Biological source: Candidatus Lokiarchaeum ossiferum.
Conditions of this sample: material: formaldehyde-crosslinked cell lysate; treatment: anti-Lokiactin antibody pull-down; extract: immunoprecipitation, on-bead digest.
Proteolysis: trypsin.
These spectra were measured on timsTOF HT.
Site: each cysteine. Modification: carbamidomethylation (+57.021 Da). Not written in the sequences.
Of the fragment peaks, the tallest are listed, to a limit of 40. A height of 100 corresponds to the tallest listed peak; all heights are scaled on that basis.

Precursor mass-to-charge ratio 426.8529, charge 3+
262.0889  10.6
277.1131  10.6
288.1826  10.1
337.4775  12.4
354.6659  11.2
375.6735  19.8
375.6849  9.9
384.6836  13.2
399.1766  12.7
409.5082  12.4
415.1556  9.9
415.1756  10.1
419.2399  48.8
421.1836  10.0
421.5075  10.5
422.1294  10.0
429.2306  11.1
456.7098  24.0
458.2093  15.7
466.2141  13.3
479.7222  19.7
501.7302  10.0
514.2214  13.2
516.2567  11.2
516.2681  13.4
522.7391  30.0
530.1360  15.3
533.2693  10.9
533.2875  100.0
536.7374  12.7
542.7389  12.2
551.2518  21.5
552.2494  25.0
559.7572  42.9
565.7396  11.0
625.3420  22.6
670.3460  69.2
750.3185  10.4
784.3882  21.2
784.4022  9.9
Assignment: CGNYNHNMIR [very high, 99%]
Theoretical neutral mass: 1277.5394 Da
Error: -1.9 ppm
Bonds covered: 5 of 9
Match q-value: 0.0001
Protein match: Gelsolin-like domain-containing protein (NEF87_004102, A0ABY6HY72)
Protein positions: 280-289
Taxon: Candidatus Lokiarchaeum
Peak identities:
415.1756 → int(YNH)
419.2399 → y3
421.1836 → precursor-NH3+++
516.2567 → y4-NH3
522.7391 → y8-NH3++
533.2875 → y4
551.2518 → y9-NH3++
559.7572 → y9++
670.3460 → y5
784.3882 → y6